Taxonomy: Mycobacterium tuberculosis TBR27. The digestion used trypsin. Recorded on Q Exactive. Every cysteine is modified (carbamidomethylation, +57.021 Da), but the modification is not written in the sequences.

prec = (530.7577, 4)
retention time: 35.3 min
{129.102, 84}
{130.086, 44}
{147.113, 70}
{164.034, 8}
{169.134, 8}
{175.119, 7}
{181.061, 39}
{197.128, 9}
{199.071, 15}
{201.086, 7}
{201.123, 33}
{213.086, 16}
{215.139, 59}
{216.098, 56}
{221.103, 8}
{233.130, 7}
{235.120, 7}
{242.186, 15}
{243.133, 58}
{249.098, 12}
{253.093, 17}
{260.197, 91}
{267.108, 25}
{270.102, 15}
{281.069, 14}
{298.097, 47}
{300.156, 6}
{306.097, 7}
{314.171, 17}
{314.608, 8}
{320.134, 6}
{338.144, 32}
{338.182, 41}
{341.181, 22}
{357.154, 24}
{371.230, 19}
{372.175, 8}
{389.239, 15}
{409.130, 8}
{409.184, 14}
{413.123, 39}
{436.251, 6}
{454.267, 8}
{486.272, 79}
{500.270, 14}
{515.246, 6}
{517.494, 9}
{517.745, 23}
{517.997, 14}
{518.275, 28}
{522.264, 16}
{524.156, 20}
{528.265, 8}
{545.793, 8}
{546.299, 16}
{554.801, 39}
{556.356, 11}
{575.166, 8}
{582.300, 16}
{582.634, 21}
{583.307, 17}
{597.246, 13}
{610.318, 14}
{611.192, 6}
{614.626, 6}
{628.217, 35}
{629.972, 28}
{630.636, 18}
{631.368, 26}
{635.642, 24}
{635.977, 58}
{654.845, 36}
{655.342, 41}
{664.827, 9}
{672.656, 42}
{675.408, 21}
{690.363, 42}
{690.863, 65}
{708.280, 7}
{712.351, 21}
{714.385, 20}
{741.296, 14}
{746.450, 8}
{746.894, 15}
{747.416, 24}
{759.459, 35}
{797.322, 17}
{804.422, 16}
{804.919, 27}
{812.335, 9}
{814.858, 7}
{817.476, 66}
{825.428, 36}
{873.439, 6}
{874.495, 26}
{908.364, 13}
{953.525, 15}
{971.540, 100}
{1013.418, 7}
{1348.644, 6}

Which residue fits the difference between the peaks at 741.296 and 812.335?
The residue mass of alanine (A) is 71.037, which matches the gap of 71.039.

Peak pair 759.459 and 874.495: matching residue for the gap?
The difference is 115.036, which corresponds to aspartate (D), residue mass 115.027.

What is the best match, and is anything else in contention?
SQCHDLAAEHPDKLEELK
Confidence: very high
Other possibilities: none in contention

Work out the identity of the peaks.
y1-H2O at 129.102 | y1-NH3 at 130.086 | y1 at 147.113 | b2-NH3 at 199.071 | b2 at 216.098 | y2-H2O at 242.186 | y2 at 260.197 | internal-DLA at 300.156 | b5-NH3++ at 306.097 | b5++ at 314.608 | internal-AEH-H2O at 320.134 | internal-AEH at 338.144 | internal-PDK at 341.181 | y3-H2O at 371.230 | internal-LEE at 372.175 | y3 at 389.239 | internal-AAEH at 409.184 | internal-CHD at 413.123 | internal-PDKL at 454.267 | y8++ at 486.272 | y4-H2O at 500.270 | y4 at 518.275 | y9-H2O++ at 545.793 | y9++ at 554.801 | y15+++ at 582.300 | y15+++ M+1 at 582.634 | internal-PDKLE at 583.307 | y10-H2O++ at 610.318 | b5-NH3 at 611.192 | b5 at 628.217 | y5 at 631.368 | y16+++ at 635.642 | y11++ at 654.845 | y11++ M+1 at 655.342 | y12++ at 690.363 | y12++ M+1 at 690.863 | internal-PDKLEE at 712.351 | b6 at 741.296 | y13++ at 746.894 | y6 at 759.459 | y14++ at 804.422 | y14++ M+1 at 804.919 | b7 at 812.335 | y7 at 874.495 | y8-H2O at 953.525 | y8 at 971.540
Probably mixed in: LEAAGATVTVK/2 at m/z 530.31, with b2 at 243.133 | b3 at 314.171 | y7 at 675.408 | y8 at 746.450 | y9 at 817.476